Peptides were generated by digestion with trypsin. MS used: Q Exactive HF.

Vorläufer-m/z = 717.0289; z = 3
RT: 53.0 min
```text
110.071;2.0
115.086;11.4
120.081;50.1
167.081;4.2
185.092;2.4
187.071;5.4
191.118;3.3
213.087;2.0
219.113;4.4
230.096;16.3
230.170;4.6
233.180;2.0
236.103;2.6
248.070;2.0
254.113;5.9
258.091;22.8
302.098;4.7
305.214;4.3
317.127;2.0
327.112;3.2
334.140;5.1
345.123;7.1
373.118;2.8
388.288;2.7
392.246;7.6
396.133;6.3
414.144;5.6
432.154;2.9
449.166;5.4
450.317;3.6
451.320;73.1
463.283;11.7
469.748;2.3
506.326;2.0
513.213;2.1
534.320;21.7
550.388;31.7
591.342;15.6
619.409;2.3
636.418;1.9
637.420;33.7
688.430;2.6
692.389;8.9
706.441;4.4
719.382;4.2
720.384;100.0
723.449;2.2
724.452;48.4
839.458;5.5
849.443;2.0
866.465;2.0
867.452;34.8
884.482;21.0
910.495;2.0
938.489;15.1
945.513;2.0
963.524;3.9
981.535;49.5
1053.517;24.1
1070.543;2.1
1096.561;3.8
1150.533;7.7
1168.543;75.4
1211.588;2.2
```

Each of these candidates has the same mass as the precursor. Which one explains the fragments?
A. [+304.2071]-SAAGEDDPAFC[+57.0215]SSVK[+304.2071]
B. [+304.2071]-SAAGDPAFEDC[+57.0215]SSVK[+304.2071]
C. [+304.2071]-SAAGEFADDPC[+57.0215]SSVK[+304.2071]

C. Matched b and y ion counts: 10 for A, 9 for B and 17 for C.

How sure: confident, 99%
Interpreted peaks:
mz,ion
720.384,b5
1168.543,b9
451.320,y1
120.081,immonium F
981.535,y6
724.452,y4
867.452,b6
637.420,y3
550.388,y2
1053.517,b8
258.091,internal PC[+57.0215]
534.320,b3
884.482,y5
230.096,internal PC[+57.0215]-CO
591.342,b4
938.489,b7
463.283,b2
692.389,a5
1150.533,b9-H2O
392.246,b1
345.123,internal PC[+57.0215]S
839.458,a6
449.166,internal FADD
187.071,internal GE
334.140,internal GEF
302.098,internal ADD
706.441,y4-H2O
219.113,internal FA
305.214,whole tag
963.524,y6-H2O
1096.561,y7
191.118,internal FA-CO
327.112,internal PC[+57.0215]S-H2O
432.154,internal PC[+57.0215]SS
373.118,internal DPC[+57.0215]
185.092,internal DP-CO
619.409,y3-H2O
1211.588,y8
849.443,b6-H2O
506.326,a3
213.087,internal DP
866.465,y5-H2O
910.495,a7
248.070,internal C[+57.0215]S